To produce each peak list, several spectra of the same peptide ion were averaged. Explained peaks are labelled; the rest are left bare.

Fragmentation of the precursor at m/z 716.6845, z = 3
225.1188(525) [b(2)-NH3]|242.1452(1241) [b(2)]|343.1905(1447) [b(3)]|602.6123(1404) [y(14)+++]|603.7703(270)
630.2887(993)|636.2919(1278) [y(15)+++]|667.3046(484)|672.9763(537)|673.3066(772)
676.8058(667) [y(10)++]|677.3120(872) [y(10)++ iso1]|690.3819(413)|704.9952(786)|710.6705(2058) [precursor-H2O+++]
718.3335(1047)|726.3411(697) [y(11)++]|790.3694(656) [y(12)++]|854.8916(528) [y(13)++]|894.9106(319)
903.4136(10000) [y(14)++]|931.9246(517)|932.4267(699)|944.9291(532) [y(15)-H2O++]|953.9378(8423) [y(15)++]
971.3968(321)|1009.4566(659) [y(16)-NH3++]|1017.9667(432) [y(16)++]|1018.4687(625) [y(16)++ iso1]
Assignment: LQTPEQVFMQEEEDLRR
Posterior probability: 90%
Mods: none
Bonds covered: 7 of 16

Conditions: The analysed material came from Zea mays. Fragmentation method: CID.